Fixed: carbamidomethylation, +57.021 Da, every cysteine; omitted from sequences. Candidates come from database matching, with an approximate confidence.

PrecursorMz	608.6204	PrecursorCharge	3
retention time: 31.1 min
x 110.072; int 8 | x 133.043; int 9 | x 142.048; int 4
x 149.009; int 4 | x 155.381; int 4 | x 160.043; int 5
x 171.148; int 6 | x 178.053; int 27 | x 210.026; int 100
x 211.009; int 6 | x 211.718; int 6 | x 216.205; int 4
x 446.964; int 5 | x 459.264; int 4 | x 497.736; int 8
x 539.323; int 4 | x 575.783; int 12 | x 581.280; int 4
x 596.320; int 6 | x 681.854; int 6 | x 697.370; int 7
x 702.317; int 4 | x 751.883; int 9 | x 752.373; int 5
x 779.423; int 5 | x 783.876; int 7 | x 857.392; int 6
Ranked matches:
- CPGM[Oxidation]LVGVHCTHGINR (firm)
Modified residues: oxidation on M4
Calculated mass: 1822.8389 Da
Explained intensity: 30%
Bonds covered: 8 of 15
Identified fragments: 575.783 [y10++] | 133.043 [a1] | 751.883 [y14-CH4SO++] | 110.072 [imm(H)] | 497.736 [y8++] | 697.370 [y6] | 783.876 [y14++] | 596.320 [y5] | 681.854 [y12++] | 857.392 [y7] | 459.264 [y4]

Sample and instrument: For digestion, trypsin was used. Setup: Q Exactive, HCD.